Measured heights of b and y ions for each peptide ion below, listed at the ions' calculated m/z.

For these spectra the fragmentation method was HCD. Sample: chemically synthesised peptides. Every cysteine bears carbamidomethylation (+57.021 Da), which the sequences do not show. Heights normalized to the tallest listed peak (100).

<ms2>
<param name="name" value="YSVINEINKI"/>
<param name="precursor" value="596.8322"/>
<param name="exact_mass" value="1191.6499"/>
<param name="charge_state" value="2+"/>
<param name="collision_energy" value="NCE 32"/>
<m_z>132.102 251.103 260.197 350.171 374.240 487.324 616.366 730.409 843.493 942.562 1029.594 1061.563</m_z>
<ab>78 84 66 22 64 34 32 97 100 70 68 18</ab>
<annotation>"y1" "b2" "y2" "b3" "y3" "y4" "y5" "y6" "y7" "y8" "y9" "b9"</annotation>
</ms2>

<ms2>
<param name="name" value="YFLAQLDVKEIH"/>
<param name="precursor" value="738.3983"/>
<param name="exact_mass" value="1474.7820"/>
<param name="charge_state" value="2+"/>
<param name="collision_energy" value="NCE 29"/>
<m_z>156.077 269.161 311.139 398.203 424.223 427.243 491.272 495.260 526.298 526.790 583.332 604.322 623.319 625.367 656.867 736.403 740.394 851.430 853.478 950.498 981.536 1052.573 1165.658 1207.636 1320.720</m_z>
<ab>60 17 100 9 39 1 6 11 16 18 37 1 6 14 12 3 23 3 25 2 16 30 16 9 9</ab>
<annotation>"y1" "y2" "b2" "y3" "b3" "y7^2+" "y8^2+" "b4" "y4" "y9^2+" "y10^2+" "b10^2+" "b5" "y5" "y11^2+" "b6" "y6" "b7" "y7" "b8" "y8" "y9" "y10" "b10" "b11"</annotation>
</ms2>

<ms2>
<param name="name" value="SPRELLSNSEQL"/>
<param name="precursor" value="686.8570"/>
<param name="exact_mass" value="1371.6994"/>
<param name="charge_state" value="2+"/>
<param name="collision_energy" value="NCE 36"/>
<m_z>132.102 260.160 341.193 348.706 389.203 392.222 449.243 470.236 492.759 557.280 583.320 696.404 783.436 897.479 984.511 1113.553 1241.612</m_z>
<ab>15 21 12 3 2 3 3 23 10 2 51 100 44 67 33 85 8</ab>
<annotation>"y1" "y2" "b3" "b6^2+" "y3" "b7^2+" "b8^2+" "b4" "b9^2+" "b10^2+" "b5" "b6" "b7" "b8" "b9" "b10" "b11"</annotation>
</ms2>

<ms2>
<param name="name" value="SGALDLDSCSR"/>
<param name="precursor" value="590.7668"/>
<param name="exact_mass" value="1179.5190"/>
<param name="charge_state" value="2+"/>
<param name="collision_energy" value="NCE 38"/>
<m_z>145.061 175.119 216.098 262.151 329.182 422.182 444.209 509.214 624.241 737.325 852.352 965.436 1036.473</m_z>
<ab>53 11 71 6 4 6 6 75 56 64 100 26 3</ab>
<annotation>"b2" "y1" "b3" "y2" "b4" "y3" "b5" "y4" "y5" "y6" "y7" "y8" "y9"</annotation>
</ms2>

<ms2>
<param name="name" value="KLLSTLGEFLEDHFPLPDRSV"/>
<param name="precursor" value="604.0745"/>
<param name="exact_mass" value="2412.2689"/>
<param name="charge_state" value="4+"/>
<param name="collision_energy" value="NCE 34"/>
<m_z>118.086 205.118 242.186 287.153 355.270 361.219 392.222 442.302 465.756 476.246 534.285 543.350 573.299 591.799 656.320 656.434 686.383 712.862 713.456 742.393 783.436 786.396 815.927 842.498 850.918 864.454 879.428 930.504 989.567 1067.563 1346.720</m_z>
<ab>3 1 2 20 5 12 2 2 1 7 5 22 100 5 12 9 5 22 6 18 59 20 14 19 3 1 12 10 7 3 2</ab>
<annotation>"y1" "y2" "b2" "y5^2+" "b3" "y3" "y7^2+" "b4" "y8^2+" "y4" "y9^2+" "b5" "y5" "y10^2+" "y11^2+" "b6" "y6" "y12^2+" "b7" "b13^2+" "y7" "y13^2+" "b14^2+" "b8" "y14^2+" "b15^2+" "y15^2+" "y8" "b9" "y9" "b12"</annotation>
</ms2>

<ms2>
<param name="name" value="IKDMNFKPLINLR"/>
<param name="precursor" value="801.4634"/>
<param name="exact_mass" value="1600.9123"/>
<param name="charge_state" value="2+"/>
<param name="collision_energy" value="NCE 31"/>
<m_z>175.119 242.186 288.203 357.213 402.246 427.285 488.254 515.330 557.840 602.297 623.360 628.414 680.874 725.467 744.921 749.365 853.562 877.460 1000.630 1087.597 1114.673 1200.681 1245.714 1360.741</m_z>
<ab>8 6 2 11 7 1 3 4 3 6 17 2 33 100 26 11 30 11 22 2 17 2 9 17</ab>
<annotation>"y1" "b2" "y2" "b3" "y3" "y7^2+" "b4" "y4" "y9^2+" "b5" "y10^2+" "y5" "y11^2+" "y6" "y12^2+" "b6" "y7" "b7" "y8" "b9" "y9" "b10" "y10" "y11"</annotation>
</ms2>

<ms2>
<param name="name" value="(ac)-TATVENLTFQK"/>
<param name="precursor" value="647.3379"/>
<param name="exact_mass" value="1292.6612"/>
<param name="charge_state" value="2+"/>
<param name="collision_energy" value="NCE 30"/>
<m_z>147.113 215.103 275.171 316.150 415.219 422.240 523.287 544.261 636.372 750.414 879.457 978.525 1079.573</m_z>
<ab>38 8 18 39 17 41 39 10 17 47 100 37 13</ab>
<annotation>"y1" "b2" "y2" "b3" "b4" "y3" "y4" "b5" "y5" "y6" "y7" "y8" "y9"</annotation>
</ms2>

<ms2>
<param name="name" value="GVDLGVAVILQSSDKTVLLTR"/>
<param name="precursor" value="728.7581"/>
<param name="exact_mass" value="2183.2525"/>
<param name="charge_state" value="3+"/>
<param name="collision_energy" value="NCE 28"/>
<m_z>157.097 175.119 272.124 276.167 385.208 442.230 502.335 541.298 560.322 624.351 680.893 711.404 737.435 786.970 822.488 830.546 872.022 900.533 957.075 1005.578 1014.589 1032.605 1119.637 1247.695 1360.779 1473.864</m_z>
<ab>19 6 52 3 9 13 3 8 3 8 13 3 15 26 76 9 27 100 17 4 49 4 13 11 12 5</ab>
<annotation>"b2" "y1" "b3" "y2" "b4" "b5" "y4" "b6" "y10^2+" "y11^2+" "y12^2+" "b8" "y13^2+" "y14^2+" "y15^2+" "y7" "y16^2+" "y17^2+" "y18^2+" "b20^2+" "y19^2+" "y9" "y10" "y11" "y12" "y13"</annotation>
</ms2>

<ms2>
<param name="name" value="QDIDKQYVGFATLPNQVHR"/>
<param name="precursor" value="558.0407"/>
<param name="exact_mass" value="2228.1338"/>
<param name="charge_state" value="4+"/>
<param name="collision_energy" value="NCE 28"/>
<m_z>175.119 244.093 312.178 357.177 375.704 394.884 411.246 432.246 446.214 482.770 518.288 539.305 591.823 597.793 600.299 620.333 633.312 653.348 662.690 669.867 683.836 728.357 740.378 750.401 751.399 863.485 891.421 964.532 990.489 1035.569</m_z>
<ab>12 6 8 4 60 3 9 11 3 9 19 9 8 5 5 34 3 11 3 7 6 7 2 100 38 7 5 6 3 3</ab>
<annotation>"y1" "b2" "y2" "b3" "y6^2+" "y10^3+" "y3" "y7^2+" "b7^2+" "y8^2+" "y9^2+" "y4" "y10^2+" "b10^2+" "b5" "y11^2+" "b11^2+" "y5" "y17^3+" "y12^2+" "b12^2+" "b6" "b13^2+" "y6" "y13^2+" "y7" "b7" "y8" "b8" "y9"</annotation>
</ms2>

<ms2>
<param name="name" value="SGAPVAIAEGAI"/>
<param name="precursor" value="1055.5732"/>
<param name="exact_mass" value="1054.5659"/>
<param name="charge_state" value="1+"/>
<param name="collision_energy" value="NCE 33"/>
<m_z>132.102 145.061 203.139 216.098 260.160 313.151 389.203 412.219 460.240 483.256 573.324 596.340 667.377 796.420 840.483 853.441 924.479</m_z>
<ab>3 2 3 11 3 17 4 44 4 100 2 32 12 3 3 4 2</ab>
<annotation>"y1" "b2" "y2" "b3" "y3" "b4" "y4" "b5" "y5" "b6" "y6" "b7" "b8" "b9" "y9" "b10" "b11"</annotation>
</ms2>

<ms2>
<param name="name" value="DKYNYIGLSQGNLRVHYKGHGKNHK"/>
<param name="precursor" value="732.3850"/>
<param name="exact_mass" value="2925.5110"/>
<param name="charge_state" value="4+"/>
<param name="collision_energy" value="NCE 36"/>
<m_z>147.113 195.115 244.129 284.172 292.169 360.699 398.215 407.193 453.257 521.235 526.310 534.789 583.331 603.318 620.304 654.017 684.299 691.712 710.719 720.390 730.903 748.414 777.411 787.445 802.768 844.466 854.404 872.977 895.137 905.506 937.006 980.522 1037.064 1065.575 1068.570 1122.117 1203.649</m_z>
<ab>56 2 100 33 8 10 30 69 8 18 8 11 38 8 3 16 18 5 33 16 5 23 49 7 7 8 8 31 5 15 11 52 11 82 7 26 5</ab>
<annotation>"y1" "y5^3+" "b2" "y2" "y5^2+" "y6^2+" "y3" "b3" "y8^2+" "b4" "y4" "y9^2+" "y5" "y10^2+" "b11^2+" "y17^3+" "b5" "y18^3+" "y19^3+" "y6" "y12^2+" "y20^3+" "y7" "y13^2+" "y21^3+" "y14^2+" "b7" "y15^2+" "y23^3+" "y8" "y16^2+" "y17^2+" "y18^2+" "y19^2+" "y9" "y20^2+" "y21^2+"</annotation>
</ms2>